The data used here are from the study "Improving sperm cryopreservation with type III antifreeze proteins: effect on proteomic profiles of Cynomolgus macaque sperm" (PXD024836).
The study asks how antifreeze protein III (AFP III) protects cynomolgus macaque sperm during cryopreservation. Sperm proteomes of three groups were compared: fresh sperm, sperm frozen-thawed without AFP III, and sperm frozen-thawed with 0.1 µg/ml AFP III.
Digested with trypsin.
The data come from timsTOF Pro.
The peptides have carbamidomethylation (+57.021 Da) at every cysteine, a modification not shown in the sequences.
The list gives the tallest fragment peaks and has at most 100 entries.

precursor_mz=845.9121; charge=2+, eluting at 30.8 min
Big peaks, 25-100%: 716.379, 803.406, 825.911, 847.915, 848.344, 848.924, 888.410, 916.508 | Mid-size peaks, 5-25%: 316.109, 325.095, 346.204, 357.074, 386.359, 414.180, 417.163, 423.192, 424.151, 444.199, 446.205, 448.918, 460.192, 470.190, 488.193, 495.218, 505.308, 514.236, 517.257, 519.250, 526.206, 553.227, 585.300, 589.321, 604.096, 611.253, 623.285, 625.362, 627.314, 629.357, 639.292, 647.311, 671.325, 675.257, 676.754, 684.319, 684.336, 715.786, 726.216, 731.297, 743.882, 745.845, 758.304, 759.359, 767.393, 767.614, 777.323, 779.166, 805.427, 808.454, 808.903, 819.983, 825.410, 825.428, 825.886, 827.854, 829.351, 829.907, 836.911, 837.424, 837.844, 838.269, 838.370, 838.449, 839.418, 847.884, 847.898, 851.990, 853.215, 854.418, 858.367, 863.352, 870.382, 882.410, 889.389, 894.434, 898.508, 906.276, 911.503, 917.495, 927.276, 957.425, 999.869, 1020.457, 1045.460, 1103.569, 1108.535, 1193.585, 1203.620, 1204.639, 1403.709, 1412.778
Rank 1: GEETATWISSPSVAQK - highly likely
Modifications: none
Formula: C73H115N19O27
Explained intensity: 26%
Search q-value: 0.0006
Residues the ladder does not order: G1-E3, T6-W7, P11-V13, A14-K16
Annotated peaks: 316.11: b(3), 346.20: y(3), 417.16: b(4), 470.19: b(5)-H2O, 488.19: b(5), 629.36: y(6), 716.38: y(7), 743.88: y(14)-H2O++, 803.41: y(8), 808.90: y(15)-NH3++, 836.91: parent-H2O++, 870.38: b(8)-H2O, 888.41: b(8), 898.51: y(9)-H2O, 916.51: y(9), 957.43: b(9)-H2O, 1203.62: y(11)